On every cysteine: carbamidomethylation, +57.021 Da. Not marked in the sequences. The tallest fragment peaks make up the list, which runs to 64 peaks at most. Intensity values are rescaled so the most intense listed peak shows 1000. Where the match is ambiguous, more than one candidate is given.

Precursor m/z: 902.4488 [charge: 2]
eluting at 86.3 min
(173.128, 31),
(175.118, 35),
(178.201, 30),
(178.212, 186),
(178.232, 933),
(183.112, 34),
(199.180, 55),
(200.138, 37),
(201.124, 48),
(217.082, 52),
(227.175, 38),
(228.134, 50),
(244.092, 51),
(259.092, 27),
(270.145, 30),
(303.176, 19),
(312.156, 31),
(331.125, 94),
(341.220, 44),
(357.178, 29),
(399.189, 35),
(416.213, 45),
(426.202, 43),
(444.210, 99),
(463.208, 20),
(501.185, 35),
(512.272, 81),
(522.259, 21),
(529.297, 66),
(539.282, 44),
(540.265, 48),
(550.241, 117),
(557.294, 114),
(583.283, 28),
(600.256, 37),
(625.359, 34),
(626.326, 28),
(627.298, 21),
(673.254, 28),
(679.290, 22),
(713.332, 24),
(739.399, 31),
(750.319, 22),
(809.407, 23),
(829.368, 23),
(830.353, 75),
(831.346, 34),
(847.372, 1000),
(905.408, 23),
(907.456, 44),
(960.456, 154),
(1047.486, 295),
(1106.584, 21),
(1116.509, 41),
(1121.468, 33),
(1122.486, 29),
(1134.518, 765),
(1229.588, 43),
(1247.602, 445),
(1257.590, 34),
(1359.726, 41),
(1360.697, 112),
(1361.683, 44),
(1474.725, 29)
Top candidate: LSENLLSSLPAESCQR
Confidence: very high
Mods: only the fixed ones | Molecular formula: C74H126N22O28S | Calculated monoisotopic mass: 1802.8833 Da | Mass error: -0.1 ppm | Intensity explained: 69% | Stretches of unproven order: L1-S2
Fragment assignments:
| m/z | ion |
|---|---|
| 173.13 | a2 |
| 175.12 | y1 |
| 183.11 | b2-H2O |
| 199.18 | internal LL-CO |
| 200.14 | internal NL-CO |
| 201.12 | b2 |
| 217.08 | internal SE |
| 227.18 | internal LL |
| 228.13 | internal NL |
| 244.09 | internal EN |
| 303.18 | y2 |
| 312.16 | b3-H2O |
| 331.13 | internal SEN |
| 341.22 | internal NLL |
| 357.18 | internal ENL |
| 416.21 | a4 |
| 426.20 | b4-H2O |
| 444.21 | b4 |
| 463.21 | y3 |
| 529.30 | a5 |
| 539.28 | b5-H2O |
| 540.27 | b5-NH3 |
| 550.24 | y4 |
| 557.29 | b5 |
| 679.29 | y5 |
| 739.40 | b7-H2O |
| 750.32 | y6 |
| 829.37 | y7-H2O |
| 830.35 | y7-NH3 |
| 847.37 | y7 |
| 960.46 | y8 |
| 1047.49 | y9 |
| 1116.51 | y10-H2O |
| 1134.52 | y10 |
| 1229.59 | y11-H2O |
| 1247.60 | y11 |
| 1360.70 | y12 |
| 1474.73 | y13 |

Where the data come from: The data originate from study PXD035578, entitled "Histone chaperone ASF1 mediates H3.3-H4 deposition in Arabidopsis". Organism of origin: Arabidopsis thaliana. Sample details: strain: Col-0; method: IP-MS, 140 min gradient, Orbitrap. Proteins were subjected to digestion with trypsin. Fragment ions were generated by HCD.